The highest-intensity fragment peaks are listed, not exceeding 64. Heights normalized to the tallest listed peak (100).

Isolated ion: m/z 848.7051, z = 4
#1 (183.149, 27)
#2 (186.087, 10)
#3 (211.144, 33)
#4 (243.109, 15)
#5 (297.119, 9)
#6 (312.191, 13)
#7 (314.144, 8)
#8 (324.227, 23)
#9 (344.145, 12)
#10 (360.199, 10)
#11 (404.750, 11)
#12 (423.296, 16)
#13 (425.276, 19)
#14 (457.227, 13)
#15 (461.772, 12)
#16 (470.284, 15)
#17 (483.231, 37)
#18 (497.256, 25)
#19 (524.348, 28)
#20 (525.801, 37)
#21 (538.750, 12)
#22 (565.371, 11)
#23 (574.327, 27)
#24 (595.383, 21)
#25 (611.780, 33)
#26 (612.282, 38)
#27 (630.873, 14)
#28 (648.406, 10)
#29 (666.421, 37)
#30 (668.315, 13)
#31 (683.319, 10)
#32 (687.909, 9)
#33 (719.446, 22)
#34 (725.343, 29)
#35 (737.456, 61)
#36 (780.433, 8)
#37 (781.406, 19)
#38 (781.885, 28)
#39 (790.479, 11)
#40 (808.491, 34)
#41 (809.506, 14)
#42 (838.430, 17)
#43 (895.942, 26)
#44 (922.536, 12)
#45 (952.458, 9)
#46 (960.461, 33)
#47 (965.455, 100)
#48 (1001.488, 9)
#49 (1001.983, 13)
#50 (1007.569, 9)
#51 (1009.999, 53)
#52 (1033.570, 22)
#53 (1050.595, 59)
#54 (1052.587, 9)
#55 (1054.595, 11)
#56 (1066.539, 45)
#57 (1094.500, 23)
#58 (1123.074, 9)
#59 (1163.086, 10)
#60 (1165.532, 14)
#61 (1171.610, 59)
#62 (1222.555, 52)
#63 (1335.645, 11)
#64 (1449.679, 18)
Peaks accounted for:
360.199  y3
497.256  y4
612.282  y5
683.319  y6
965.455  y9
483.231  y9(2+)
1094.500  y10
1165.532  y11
1222.555  y12
611.780  y12(2+)
1335.645  y13
1449.679  y14
725.343  y14(2+)
781.885  y15(2+)
838.430  y16(2+)
895.942  y17(2+)
960.461  y18(2+)
1009.999  y19(2+)
1066.539  y20(2+)
1123.074  y21(2+)
1171.610  y22(2+)
781.406  y22(3+)
312.191  b3
425.276  b4
524.348  b5
595.383  b6
666.421  b7
737.456  b8
808.491  b9
922.536  b10
1050.595  b11
538.750  y10-H2O(2+)
1001.488  y19-NH3(2+)
1163.086  y22-NH3(2+)
648.406  b7-H2O
719.446  b8-H2O
790.479  b9-H2O
1033.570  b11-NH3
183.149  PL-CO internal
186.087  AN internal
211.144  PL internal
243.109  NQ internal
314.144  ANQ internal
324.227  PLL internal
344.145  VED internal
423.296  PLLV internal
457.227  IVED internal
565.371  PLLVAA internal
1001.983  y19-NH3(2+) M+1
ID: TPLLVAAAANQPLIVEDLLNLGAEPNAADHQGR, 85% or PTLLVAAAANQPLIVEDLLNLGAEPNAADHQGR, 15%
The peaks leave doubt about the order of one residue pair.
Formula: C148H243N43O48 | Share of listed intensity explained: 86% | Organism: Homo sapiens | Residues the ladder does not order: T1-L3, P25-A27, Q31-R33

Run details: Species sampled: Homo sapiens. The peptides result from digestion with trypsin. Precursors were fragmented using HCD.